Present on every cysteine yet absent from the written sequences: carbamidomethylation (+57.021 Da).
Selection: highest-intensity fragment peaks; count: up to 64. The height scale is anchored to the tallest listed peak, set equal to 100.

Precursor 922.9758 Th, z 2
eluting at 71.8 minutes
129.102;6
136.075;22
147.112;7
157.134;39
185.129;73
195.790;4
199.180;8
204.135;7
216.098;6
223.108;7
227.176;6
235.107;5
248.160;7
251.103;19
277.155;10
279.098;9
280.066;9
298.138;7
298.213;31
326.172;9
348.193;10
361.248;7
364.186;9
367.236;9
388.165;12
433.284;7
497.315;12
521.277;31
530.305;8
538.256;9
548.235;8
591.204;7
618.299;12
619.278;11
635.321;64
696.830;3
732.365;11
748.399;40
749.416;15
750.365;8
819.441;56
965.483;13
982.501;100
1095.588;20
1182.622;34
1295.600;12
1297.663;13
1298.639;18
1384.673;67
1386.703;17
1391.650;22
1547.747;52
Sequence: AIIYSDSIYAINCLTK - 0.99
PTMs: only the fixed ones; Formula: C83H133N19O26S; Calculated monoisotopic mass: 1843.9390 Da; Share of listed intensity explained: 80%; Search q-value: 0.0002; Protein's organism: Candida albicans
Fragment annotation: y(1)-H2O = 129.102 | Imm-Y = 136.075 | y(1) = 147.112 | a(2) = 157.134 | b(2) = 185.129 | int II-CO = 199.180 | int YS-CO = 223.108 | int II = 227.176 | int YA = 235.107 | y(2) = 248.160 | int YS = 251.103 | int IY = 277.155 | b(3) = 298.213 | int IYA = 348.193 | y(3) = 361.248 | int IYS = 364.186 | int INC = 388.165 | y(4) = 521.277 | b(5)-H2O = 530.305 | y(5)-NH3 = 618.299 | y(5) = 635.321 | b(7)-H2O = 732.365 | y(6) = 748.399 | b(7) = 750.365 | y(7) = 819.441 | y(8)-NH3 = 965.483 | y(8) = 982.501 | y(9) = 1095.588 | y(10) = 1182.622 | y(11) = 1297.663 | y(12) = 1384.673 | y(13) = 1547.747

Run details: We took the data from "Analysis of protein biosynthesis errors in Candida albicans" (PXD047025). Sample from Candida albicans. Glass-bead lysis, then 12% SDS-PAGE with 8 gel fractions per lane and in-gel tryptic digestion. C18 nanoLC with a 92 min gradient on a Q Exactive, DDA top-10 HCD. Reinjections used exclusion lists of the most abundant peptides. Experimental condition: strain: T0; genotype: wild type; material: cells; medium: YPD; time: exponential phase (OD 1.0-1.5). Proteins were subjected to digestion with trypsin. Acquisition was done on Q Exactive.